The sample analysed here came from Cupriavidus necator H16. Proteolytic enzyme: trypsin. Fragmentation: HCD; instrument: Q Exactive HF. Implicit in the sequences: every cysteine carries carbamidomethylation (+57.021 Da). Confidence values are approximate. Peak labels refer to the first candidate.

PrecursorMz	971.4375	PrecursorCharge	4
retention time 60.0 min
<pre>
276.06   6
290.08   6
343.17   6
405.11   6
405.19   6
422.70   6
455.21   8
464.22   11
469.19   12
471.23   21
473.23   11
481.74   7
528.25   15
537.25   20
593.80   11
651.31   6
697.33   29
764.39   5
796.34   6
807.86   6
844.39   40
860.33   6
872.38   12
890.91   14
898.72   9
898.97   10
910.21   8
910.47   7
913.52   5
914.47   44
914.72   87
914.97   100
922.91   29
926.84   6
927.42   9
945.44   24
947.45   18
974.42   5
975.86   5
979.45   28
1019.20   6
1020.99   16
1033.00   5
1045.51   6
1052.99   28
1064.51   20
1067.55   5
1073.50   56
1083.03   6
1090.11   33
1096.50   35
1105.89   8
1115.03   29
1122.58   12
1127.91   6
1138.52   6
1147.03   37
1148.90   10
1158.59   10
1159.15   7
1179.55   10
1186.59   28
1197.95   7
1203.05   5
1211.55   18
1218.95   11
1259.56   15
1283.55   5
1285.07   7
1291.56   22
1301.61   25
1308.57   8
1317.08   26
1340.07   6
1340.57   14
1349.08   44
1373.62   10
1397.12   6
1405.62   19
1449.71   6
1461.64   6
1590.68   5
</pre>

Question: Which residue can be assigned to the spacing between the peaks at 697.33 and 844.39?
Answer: The residue mass of phenylalanine (F) is 147.07, which matches the gap of 147.06.

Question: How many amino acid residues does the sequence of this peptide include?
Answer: Its length is 31 residues.

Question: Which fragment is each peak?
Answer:
| m/z | ion |
|---|---|
| 469.19 | y3 +M(ox)M(ox)R |
| 860.33 | y6 +FED |
| 807.86 | y12^2 |
| 872.38 | y13^2 +E |
| 922.91 | y14^2 +T |
| 979.45 | y15^2 +L |
| 1052.99 | y16^2 +F |
| 1096.50 | y17^2 +S |
| 1147.03 | y18^2 +T |
| 1211.55 | y19^2 +E |
| 1291.56 | y20^2 +C |
| 1349.08 | y21^2 +D |
| 1405.62 | y22^2 +I |
| 343.17 | b3 +ADR |
| 471.23 | b4 +Q |
| 697.33 | b6 +PE |
| 844.39 | b7 +F |
| 422.70 | b7^2 |
| 945.44 | b8 +T |
| 473.23 | b8^2 |
| 1073.50 | b9 +Q |
| 537.25 | b9^2 |
| 1186.59 | b10 +I |
| 593.80 | b10^2 |
| 1301.61 | b11 +D |
| 651.31 | b11^2 |
| 1461.64 | b12 +C |
| 1590.68 | b13 +E |
| 405.19 | y3-CH4SO |
| 890.91 | y14-CH4SO^2 |
| 947.45 | y15-CH4SO^2 |
| 1020.99 | y16-CH4SO^2 |
| 1064.51 | y17-CH4SO^2 |
| 1115.03 | y18-CH4SO^2 |
| 1138.52 | y18-NH3^2 |
| 1179.55 | y19-CH4SO^2 |
| 1203.05 | y19-NH3^2 |
| 1259.56 | y20-CH4SO^2 |
| 1317.08 | y21-CH4SO^2 |
| 1340.07 | y21-H2O^2 |
| 1373.62 | y22-CH4SO^2 |
| 927.42 | b8-H2O |
| 464.22 | b8-H2O^2 |
| 528.25 | b9-H2O^2 |
| 1045.51 | a9 |
| 1158.59 | a10 |
| 276.06 | DC internal |
| 290.08 | CE internal |
| 405.11 | DCE internal |
| 1340.57 | y21-H2O^2 iso1 |

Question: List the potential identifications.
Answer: ADRQPEFTQIDCETSFLTEQEIRDLFEDM(ox)M(ox)R
Conf.: confident